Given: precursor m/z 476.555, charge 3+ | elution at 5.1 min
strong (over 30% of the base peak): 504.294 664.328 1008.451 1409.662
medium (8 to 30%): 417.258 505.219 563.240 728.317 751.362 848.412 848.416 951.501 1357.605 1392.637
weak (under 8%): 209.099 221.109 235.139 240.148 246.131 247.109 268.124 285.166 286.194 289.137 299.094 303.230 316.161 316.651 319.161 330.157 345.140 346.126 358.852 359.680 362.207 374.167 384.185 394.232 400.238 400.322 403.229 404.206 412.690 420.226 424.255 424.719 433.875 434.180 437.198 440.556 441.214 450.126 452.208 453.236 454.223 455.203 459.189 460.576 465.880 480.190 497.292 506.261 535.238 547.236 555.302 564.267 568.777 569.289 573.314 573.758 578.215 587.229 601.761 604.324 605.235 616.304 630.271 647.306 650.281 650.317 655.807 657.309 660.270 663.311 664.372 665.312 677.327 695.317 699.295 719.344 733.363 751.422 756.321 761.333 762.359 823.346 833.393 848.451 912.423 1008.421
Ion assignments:
  664.328 y5
  504.294 y4
  848.412 y7
  563.240 b4-NH3
  751.362 y6
  417.258 y3
  568.777 y9++
  400.238 y3-NH3
  420.226 b3
  433.875 y10+++
  647.306 y5-NH3
  1008.421 y8
  330.157 b5-H2O++
  286.194 y2-NH3
  374.167 b6-NH3++
  650.317 y10++
  660.270 b5-NH3
  677.327 b5
First choice: QYKC[Carbamidomethyl]PSC[Carbamidomethyl]SNKR
Confidence: secure, 99%
Molecular formula: C57H94N20O19S2

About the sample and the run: Organism: Arabidopsis thaliana. Experimental condition: material: seedlings; time: 10 days; extract: anti-GFP immunoprecipitation. Proteins were cut into peptides with trypsin. MS2 spectra: CID, acquired on timsTOF Pro.